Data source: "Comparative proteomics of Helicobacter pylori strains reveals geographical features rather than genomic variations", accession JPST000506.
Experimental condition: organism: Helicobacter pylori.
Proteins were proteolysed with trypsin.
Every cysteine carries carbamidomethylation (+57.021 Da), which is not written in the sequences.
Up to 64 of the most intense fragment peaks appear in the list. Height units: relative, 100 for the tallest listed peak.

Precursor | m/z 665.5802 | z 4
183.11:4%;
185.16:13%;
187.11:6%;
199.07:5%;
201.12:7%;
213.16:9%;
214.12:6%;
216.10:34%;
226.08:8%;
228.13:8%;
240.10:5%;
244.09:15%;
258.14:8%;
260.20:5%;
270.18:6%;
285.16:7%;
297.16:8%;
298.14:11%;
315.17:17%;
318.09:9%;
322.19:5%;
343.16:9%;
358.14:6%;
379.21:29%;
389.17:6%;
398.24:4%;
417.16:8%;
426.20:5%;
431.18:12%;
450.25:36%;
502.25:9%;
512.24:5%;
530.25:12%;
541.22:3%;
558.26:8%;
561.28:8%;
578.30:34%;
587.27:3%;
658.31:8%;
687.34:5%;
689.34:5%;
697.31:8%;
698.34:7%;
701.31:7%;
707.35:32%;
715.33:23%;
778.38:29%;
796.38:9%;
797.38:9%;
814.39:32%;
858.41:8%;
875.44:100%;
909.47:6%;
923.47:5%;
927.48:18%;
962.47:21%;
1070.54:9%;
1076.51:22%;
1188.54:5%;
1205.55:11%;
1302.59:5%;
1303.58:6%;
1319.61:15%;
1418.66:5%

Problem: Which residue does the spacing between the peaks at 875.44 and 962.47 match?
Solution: Subtraction gives 87.03, which matches the residue mass of serine (S) (87.03).

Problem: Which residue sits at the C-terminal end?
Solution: Arginine, R.

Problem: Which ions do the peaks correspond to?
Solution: 183.11: b2-18; 185.16: internal VL-28; 187.11: internal VS; 201.12: b2; 213.16: internal VL; 214.12: internal VN; 216.10: internal SQ; 226.08: internal NE-18; 228.13: internal VQ; 244.09: internal NE; 270.18: internal GVL; 285.16: internal VQG; 297.16: internal VSQ-18; 298.14: b3-18; 315.17: internal VSQ; 318.09: internal SDD; 322.19: y2; 343.16: internal DVQ; 358.14: internal NEN; 379.21: y3; 398.24: internal QGVL; 417.16: internal SDDV; 426.20: internal PAEQ; 431.18: b4; 450.25: y4; 502.25: a5; 512.24: b5-18; 530.25: b5; 561.28: y5-17; 578.30: y5; 658.31: b6; 687.34: a7; 689.34: y6-18; 697.31: b7-18; 707.35: y6; 715.33: b7; 778.38: y7; 796.38: b8-18; 797.38: b8-17; 814.39: b8; 858.41: y8-17; 875.44: y8; 909.47: b9-18; 923.47: y17^2; 927.48: b9; 962.47: y9; 1076.51: y10; 1205.55: y11; 1319.61: y12; 1418.66: y13

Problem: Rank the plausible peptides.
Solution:
  LSDDVQGVLVSQVNENSPAEQAGFR, probability 99%

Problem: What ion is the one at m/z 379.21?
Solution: The peak at m/z 379.21 is y3: the last 3 residues (GFR), charge 1+.

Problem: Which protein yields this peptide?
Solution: HtrA (htrA, A0A5P6A7K8, Helicobacter pylori), residues 406 to 430 (shared; other genes: 27).

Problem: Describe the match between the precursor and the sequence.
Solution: Taking 665.5794 as the calculated m/z, the error equals +1.2 ppm.